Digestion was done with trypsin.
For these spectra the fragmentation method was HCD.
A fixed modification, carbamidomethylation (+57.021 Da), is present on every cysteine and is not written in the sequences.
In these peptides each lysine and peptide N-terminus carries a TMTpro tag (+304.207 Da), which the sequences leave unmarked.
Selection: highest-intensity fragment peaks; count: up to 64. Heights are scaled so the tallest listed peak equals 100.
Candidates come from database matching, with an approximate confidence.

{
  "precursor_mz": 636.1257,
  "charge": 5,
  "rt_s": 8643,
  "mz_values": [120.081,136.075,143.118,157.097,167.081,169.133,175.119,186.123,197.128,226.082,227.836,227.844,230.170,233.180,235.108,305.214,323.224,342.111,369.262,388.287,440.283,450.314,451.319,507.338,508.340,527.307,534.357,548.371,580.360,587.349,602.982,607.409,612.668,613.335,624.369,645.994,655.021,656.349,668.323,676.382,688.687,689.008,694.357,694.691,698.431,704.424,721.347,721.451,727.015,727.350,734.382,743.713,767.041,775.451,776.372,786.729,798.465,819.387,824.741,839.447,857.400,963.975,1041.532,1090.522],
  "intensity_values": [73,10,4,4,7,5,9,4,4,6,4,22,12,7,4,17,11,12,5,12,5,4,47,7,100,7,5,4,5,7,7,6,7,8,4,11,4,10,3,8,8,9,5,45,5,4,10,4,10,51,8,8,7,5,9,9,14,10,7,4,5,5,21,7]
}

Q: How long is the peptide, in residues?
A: The peptide is 18 residues long.

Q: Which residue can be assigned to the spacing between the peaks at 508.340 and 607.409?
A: They sit 99.069 apart, and that matches valine (V) (residue mass 99.068).

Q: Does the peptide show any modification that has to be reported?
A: Yes. To be listed: phosphorylation on S7.

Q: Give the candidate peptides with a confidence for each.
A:
#1 KPYRIES(+79.97)DEEEDFENVGK (99%)

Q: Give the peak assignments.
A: 120.081 (F immonium) | 136.075 (Y immonium) | 157.097 (int(VG)) | 305.214 (intact tag) | 369.262 (b1^2) | 451.319 (y1) | 508.340 (y2) | 602.982 (b9^3) | 607.409 (y3) | 645.994 (b10^3) | 689.008 (b11^3) | 698.431 (b6^2) | 704.424 (y4-NH3) | 721.451 (y4) | 727.350 (b12^3) | 776.372 (b13^3) | 819.387 (b14^3) | 839.447 (b8^2) | 857.400 (b15^3) | 1041.532 (b12-H3PO4^2) | 1090.522 (b12^2)

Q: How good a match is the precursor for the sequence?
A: Referenced to the computed m/z of 636.1252, the error is +0.8 ppm.

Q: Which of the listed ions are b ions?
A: b1, b6, b8, b9, b10, b11, b12, b13, b14 and b15.